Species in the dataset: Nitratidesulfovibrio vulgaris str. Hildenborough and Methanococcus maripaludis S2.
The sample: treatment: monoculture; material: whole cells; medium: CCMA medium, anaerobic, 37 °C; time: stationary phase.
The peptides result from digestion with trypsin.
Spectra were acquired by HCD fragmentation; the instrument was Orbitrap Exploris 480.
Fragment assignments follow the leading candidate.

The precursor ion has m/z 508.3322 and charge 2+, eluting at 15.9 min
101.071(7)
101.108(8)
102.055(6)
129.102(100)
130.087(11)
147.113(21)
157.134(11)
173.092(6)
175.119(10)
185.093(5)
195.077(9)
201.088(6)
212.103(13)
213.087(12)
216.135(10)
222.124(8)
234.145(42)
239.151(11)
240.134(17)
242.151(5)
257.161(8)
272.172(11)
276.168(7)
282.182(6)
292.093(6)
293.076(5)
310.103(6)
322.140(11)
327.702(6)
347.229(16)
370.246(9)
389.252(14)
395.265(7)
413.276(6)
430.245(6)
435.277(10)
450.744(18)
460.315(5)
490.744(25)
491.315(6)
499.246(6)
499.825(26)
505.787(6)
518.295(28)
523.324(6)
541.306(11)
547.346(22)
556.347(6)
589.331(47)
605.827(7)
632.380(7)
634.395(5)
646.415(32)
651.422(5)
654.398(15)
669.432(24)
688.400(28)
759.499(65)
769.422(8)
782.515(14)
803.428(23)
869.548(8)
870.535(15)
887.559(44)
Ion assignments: y1 at 147.113, y2 at 234.145, y3 at 347.229, y4 at 460.315, y5 at 547.346, y6 at 646.415, y7 at 759.499, y8 at 887.559, b2 at 257.161, b3 at 370.246, b5 at 556.347, b6 at 669.432, b7 at 782.515, b8 at 869.548, b8 2+ at 435.277, y1-H2O at 129.102, y1-NH3 at 130.087, y2-H2O at 216.135, y8-NH3 at 870.535, b2-H2O at 239.151, b2-NH3 at 240.134, b6-H2O at 651.422, a1 at 101.108, internal-QI at 242.151, internal-IVSI at 413.276, Imm-Q at 101.071
Peptide matches:
1. KQIVSIISK, 50%
2. KQIVSLISK, 50%
These differ only by I and L, which have the same mass.
Another precursor seems to contribute: NPDVAEITR (2+), giving y1 at 175.119, b2 at 212.103, y2 at 276.168, y3 at 389.252, y4 at 518.295, y5 at 589.331, y6 at 688.400, y7 at 803.428